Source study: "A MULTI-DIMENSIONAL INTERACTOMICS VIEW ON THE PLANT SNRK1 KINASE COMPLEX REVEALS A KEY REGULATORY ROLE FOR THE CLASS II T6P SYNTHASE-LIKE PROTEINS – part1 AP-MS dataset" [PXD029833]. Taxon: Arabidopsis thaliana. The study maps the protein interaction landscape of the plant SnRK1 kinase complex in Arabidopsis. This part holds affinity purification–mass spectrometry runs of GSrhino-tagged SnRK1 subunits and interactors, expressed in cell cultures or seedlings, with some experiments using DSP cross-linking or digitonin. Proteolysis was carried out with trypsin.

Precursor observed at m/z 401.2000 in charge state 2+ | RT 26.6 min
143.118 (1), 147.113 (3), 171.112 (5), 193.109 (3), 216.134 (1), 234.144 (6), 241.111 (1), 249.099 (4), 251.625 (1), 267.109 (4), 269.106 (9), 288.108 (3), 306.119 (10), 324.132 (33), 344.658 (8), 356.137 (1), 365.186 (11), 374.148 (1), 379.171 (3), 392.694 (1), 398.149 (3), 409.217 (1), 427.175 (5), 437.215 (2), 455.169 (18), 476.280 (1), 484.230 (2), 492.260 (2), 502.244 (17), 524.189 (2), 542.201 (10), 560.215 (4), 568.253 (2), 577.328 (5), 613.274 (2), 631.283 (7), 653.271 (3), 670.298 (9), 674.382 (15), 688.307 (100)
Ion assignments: 147.113 y1, 234.144 y2, 365.186 y3, 502.244 y4, 251.625 y4²⁺, 631.283 y5, 688.307 y6, 344.658 y6²⁺, 171.112 b2, 437.215 b4, 568.253 b5, 216.134 y2-H2O, 484.230 y4-H2O, 613.274 y5-H2O, 670.298 y6-H2O, 143.118 a2, 409.217 a4, 241.111 internal-HM-CO, 249.099 internal-EH-H2O, 267.109 internal-EH, 269.106 internal-HM, 306.119 internal-GEH-H2O, 324.132 internal-GEH, 356.137 internal-HMS, 398.149 internal-EHM, 455.169 internal-GEHM
Hits:
- IGEHMSK - 0.99
Modifications: none
Formula: C33H56N10O11S
Mass error: +0.5 ppm
Intensity explained: 82%
Bonds covered: 6 of 6
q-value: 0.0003
Neutral mass: 800.385 Da
Order not fixed by the main ion series: none